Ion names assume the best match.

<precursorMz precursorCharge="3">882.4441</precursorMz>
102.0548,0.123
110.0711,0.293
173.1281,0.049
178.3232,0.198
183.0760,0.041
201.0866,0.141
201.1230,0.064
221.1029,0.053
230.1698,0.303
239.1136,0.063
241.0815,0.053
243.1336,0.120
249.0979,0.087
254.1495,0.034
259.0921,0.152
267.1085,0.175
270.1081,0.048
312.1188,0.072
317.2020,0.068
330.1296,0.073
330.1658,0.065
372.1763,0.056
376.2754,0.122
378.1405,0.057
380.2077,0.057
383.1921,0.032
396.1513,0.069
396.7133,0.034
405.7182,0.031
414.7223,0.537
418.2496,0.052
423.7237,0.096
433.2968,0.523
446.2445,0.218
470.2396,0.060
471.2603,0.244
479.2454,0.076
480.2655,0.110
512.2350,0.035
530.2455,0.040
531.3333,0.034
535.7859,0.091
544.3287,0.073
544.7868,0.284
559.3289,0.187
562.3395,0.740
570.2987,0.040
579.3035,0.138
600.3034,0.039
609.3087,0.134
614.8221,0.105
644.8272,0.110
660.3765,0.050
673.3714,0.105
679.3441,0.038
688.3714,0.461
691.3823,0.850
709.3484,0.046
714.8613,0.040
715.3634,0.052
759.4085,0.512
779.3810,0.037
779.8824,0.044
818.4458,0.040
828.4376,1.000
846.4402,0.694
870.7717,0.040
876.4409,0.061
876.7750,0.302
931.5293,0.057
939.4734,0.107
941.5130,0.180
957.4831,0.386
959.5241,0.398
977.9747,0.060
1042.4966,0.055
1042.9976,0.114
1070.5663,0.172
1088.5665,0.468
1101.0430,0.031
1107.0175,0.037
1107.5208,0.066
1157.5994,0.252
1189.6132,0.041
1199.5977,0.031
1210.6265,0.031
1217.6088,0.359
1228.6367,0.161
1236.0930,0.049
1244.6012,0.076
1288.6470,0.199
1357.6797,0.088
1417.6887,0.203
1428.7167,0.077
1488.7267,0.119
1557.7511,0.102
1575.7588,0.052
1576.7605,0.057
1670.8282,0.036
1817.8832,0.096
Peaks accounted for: 376.28: y1, 433.30: y2, 562.34: y3, 691.38: y4, 828.44: y5, 414.72: y5++, 957.48: y6, 479.25: y6++, 1070.57: y7, 535.79: y7++, 1157.60: y8, 579.30: y8++, 1228.64: y9, 614.82: y9++, 1357.68: y10, 679.34: y10++, 1428.72: y11, 714.86: y11++, 1557.75: y12, 779.38: y12++, 317.20: b1, 446.24: b2, 559.33: b3, 688.37: b4, 759.41: b5, 846.44: b6, 959.52: b7, 1088.57: b8, 1217.61: b9, 1288.65: b10, 1417.69: b11, 1488.73: b12, 1575.76: b13, 1817.88: b15, 977.97: b16++, 1042.50: b17++, 1107.02: b18++, 544.33: y3-H2O, 673.37: y4-H2O, 405.72: y5-H2O++, 939.47: y6-H2O, 470.24: y6-H2O++, 570.30: y8-H2O++, 1210.63: y9-H2O, 941.51: b7-H2O, 1199.60: b9-H2O, 1670.83: b14-H2O, 418.25: a2, 531.33: a3, 660.38: a4, 818.45: a6, 931.53: a7, 1189.61: a9, 876.44: prec-H2O+++, 876.78: prec-NH3+++, 173.13: internal-SL-CO, 201.09: internal-Q[Deamidated]A, 201.12: internal-SL, 239.11: internal-EH-CO, 241.08: internal-EE-H2O, 243.13: internal-EL, 249.10: internal-EH-H2O, 259.09: internal-EE, 267.11: internal-EH, 312.12: internal-EEA-H2O, 330.13: internal-EEA, 330.17: internal-SLE, 372.18: internal-ELQ[Deamidated], 378.14: internal-EHE-H2O, 396.15: internal-EHE, 102.05: imm. E, 110.07: imm. H, 230.17: cleaved tag, 715.36: y11++ iso1, 779.88: y12++ iso1, 1043.00: b17++ iso1, 1107.52: b18++ iso1, 1576.76: b13 iso1
Plausible peptides:
  [TMT6plex]-SELQ[Deamidated]ASLEEAEASLEHEEGK[TMT6plex] (99%)
Mods: a TMT 6/10/11-plex tag on the N-terminus, deamidation on Q4 and a TMT 6/10/11-plex tag on K20
Bonds covered: 19 of 19
Stretches of unproven order: none

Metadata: Origin (species): Mus musculus. The sample: strain: C57BL/6J; material: quadriceps muscle; extract: TiO2 phosphopeptide enrichment (acetyl-lysine flow-through); sex: female; mixed groups: young, aged, aged + Corylin, pooled reference. The protease used was trypsin. For these measurements the instrument was Orbitrap Fusion Lumos.